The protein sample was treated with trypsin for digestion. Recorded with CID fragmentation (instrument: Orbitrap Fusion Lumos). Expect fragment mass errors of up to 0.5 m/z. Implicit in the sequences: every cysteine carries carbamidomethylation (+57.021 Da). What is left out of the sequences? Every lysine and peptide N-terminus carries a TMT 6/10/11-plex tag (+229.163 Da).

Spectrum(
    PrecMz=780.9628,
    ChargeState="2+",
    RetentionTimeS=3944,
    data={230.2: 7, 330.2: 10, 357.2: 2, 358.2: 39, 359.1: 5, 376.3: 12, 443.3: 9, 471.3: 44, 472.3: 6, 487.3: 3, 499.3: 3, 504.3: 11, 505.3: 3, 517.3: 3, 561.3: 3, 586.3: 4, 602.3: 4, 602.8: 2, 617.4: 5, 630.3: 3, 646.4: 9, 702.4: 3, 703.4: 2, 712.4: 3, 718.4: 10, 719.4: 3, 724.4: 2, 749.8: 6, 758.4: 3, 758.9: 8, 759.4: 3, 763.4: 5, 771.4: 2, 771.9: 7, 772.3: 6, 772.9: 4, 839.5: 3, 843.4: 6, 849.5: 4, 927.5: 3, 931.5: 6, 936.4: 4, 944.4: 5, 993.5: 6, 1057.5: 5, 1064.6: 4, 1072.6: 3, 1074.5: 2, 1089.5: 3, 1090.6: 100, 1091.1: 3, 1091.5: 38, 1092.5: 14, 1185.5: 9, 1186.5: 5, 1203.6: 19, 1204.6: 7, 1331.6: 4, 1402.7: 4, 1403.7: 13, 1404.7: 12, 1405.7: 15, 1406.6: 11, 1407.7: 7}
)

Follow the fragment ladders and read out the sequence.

Precursor m/z = 780.9628, charge = 2+, neutral mass = 1559.911 Da.

Start at 19.018 (water plus a proton) and follow the y series from the C-terminus:
y1 376.3: +357.3 = K(+229.16)
y2 504.3: +128.0 = Q
y3 617.4: +113.1 = L/I
y4 718.4: +101.0 = T
y5 849.5: +131.1 = M
y6 936.4: +86.9 = S
y7 993.5: +57.1 = G
y8 1090.6: +97.1 = P
y9 1203.6: +113.0 = L/I
The gap from the last y ion to the whole peptide (MH+) is 357.3, which corresponds to Q with the terminal +229.16

The b series is read from the N-terminus and starts from a proton (1.007):
b1 358.2: +357.2 = Q with the terminal +229.16
b2 471.3: +113.1 = L/I
b ion 712.4: +241.1 = possibly L/I + Q (order not shown)
b ion 843.4: +131.0 = M
b ion 944.4: +101.0 = T
b ion 1057.5: +113.1 = L/I
b ion 1185.5: +128.0 = Q
Interval from the last b ion to the full peptide (MH+ less H2O): 357.4 = K(+229.16)

Spectrum assigned to QLPGSMTIQK (calc. 1559.911 Da). Caveat: nothing in these steps tells L from I.

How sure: 99%
Fragment assignments: 330.2 [a1+]; 358.2 [b1+]; 376.3 [y1+]; 443.3 [a2+]; 471.3 [b2+]; 472.3 [b2+ 13C]; 487.3 [y2-NH3+]; 504.3 [y2+]; 505.3 [y2+ 13C]; 602.3 [y9++]; 617.4 [y3+]; 712.4 [b5+]; 718.4 [y4+]; 719.4 [y4+ 13C]; 771.9 [prec-H2O++]; 843.4 [b6+]; 849.5 [y5+]; 927.5 [b7-NH3+]; 936.4 [y6+]; 944.4 [b7+]; 993.5 [y7+]; 1057.5 [b8+]; 1072.6 [y8-H2O+]; 1090.6 [y8+]; 1185.5 [b9+]; 1203.6 [y9+]; 1204.6 [y9+ 13C]